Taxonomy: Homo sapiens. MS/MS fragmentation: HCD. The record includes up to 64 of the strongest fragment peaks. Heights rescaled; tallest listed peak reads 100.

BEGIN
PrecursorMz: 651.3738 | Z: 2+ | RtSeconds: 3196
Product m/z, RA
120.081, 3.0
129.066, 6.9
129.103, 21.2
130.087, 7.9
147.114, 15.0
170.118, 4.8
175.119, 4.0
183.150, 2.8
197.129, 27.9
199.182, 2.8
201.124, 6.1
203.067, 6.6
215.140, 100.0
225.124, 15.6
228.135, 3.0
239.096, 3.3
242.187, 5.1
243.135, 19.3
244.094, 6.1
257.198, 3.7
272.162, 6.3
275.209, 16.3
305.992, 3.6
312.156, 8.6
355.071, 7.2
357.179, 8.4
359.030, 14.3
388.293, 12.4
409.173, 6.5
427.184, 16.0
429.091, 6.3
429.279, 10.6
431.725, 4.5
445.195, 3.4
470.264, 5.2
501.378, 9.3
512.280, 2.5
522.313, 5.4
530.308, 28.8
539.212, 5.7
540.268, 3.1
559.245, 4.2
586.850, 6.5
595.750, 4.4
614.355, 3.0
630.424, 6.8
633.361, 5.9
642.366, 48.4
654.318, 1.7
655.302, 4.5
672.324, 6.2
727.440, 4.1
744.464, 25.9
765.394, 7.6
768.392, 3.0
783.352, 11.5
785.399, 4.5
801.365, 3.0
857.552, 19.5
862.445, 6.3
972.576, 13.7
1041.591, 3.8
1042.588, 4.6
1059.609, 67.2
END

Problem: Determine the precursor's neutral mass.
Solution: 1300.733 Da, obtained as 2 × (m/z − 1.00728).

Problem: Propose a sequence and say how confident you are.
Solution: EISDLNELLKK
Chance of being right: 99%

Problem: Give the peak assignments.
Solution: 129.103 y1-H2O | 130.087 y1-NH3 | 147.114 y1 | 201.124 int(IS) | 203.067 int(SD) | 215.140 a2 | 225.124 b2-H2O | 228.135 int(LN) | 242.187 int(LK) | 243.135 b2 | 244.094 int(NE) | 257.198 y2-H2O | 275.209 y2 | 312.156 b3-H2O | 357.179 int(LNE) | 388.293 y3 | 427.184 b4-H2O | 429.279 y7^2 | 445.195 b4 | 470.264 int(LNEL) | 501.378 y4 | 530.308 y9^2 | 540.268 b5-H2O | 586.850 y10^2 | 630.424 y5 | 642.366 p-H2O^2 | 654.318 b6-H2O | 655.302 b6-NH3 | 672.324 b6 | 727.440 y6-NH3 | 744.464 y6 | 783.352 b7-H2O | 801.365 b7 | 857.552 y7 | 972.576 y8 | 1041.591 y9-H2O | 1042.588 y9-NH3 | 1059.609 y9

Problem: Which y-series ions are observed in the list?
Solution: y1, y2, y3, y4, y5, y6, y7, y8, y9 and y10.

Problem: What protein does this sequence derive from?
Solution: Large ribosomal subunit protein bL12m (MRPL12, P52815), residues 78 to 88.

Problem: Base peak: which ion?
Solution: You are looking at a2 at m/z 215.140, which corresponds to the first 2 residues (EI), charge 1+, minus CO.